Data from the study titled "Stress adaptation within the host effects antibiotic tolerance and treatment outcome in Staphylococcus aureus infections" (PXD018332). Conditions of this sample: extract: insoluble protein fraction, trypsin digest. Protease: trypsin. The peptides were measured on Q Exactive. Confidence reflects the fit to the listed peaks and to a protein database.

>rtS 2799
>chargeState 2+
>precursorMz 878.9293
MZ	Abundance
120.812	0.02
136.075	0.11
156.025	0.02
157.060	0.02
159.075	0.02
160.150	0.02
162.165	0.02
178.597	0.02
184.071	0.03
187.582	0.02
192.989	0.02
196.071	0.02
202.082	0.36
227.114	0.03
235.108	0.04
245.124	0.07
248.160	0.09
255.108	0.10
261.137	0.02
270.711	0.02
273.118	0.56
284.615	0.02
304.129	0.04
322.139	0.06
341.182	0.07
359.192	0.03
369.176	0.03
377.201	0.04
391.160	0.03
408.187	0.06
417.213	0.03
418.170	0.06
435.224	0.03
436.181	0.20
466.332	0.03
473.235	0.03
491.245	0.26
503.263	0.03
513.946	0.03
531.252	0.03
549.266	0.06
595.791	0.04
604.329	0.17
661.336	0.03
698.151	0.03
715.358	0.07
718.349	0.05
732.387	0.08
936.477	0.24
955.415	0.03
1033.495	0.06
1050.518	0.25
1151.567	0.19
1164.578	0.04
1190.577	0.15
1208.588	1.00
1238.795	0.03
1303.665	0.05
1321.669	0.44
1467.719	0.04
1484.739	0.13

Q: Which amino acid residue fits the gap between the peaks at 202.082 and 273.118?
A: The gap equals 71.036 and corresponds to alanine (A), which has a residue mass of 71.037.

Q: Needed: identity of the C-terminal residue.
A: Lysine, i.e. K.

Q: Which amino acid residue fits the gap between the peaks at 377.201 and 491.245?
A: The observed gap, 114.044, agrees with the residue mass of asparagine (N), 114.043.

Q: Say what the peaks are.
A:
  1208.588 y11
  273.118 b3
  1321.669 y12
  202.082 b2
  491.245 y4
  1050.518 y9
  936.477 y8
  436.181 b4
  1151.567 y10
  604.329 y5
  1190.577 y11-H2O
  1484.739 y13
  136.075 imm(Y)
  255.108 b3-H2O
  248.160 y2
  732.387 y6
  245.124 a3
  715.358 y6-NH3
  322.139 internal SAY
  1033.495 y9-NH3
  549.266 b5
  408.187 a4
  418.170 b4-H2O
  1303.665 y12-H2O
  377.201 y3
  235.108 internal AY
  304.129 internal SAY-H2O
  1467.719 y13-NH3
  595.791 y11-H2O 2+
  503.263 internal FQIN
  531.252 b5-H2O
  661.336 y12 2+
  184.071 b2-H2O
  359.192 y3-H2O
  435.224 internal SAYL
  473.235 y4-H2O
  159.075 internal SA

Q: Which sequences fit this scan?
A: NSAYLGTNGFQINETK (prob. 99%)

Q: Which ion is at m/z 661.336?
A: The signal at m/z 661.336 is annotated y12 2+: the last 12 residues (LGTNGFQINETK), charge 2+.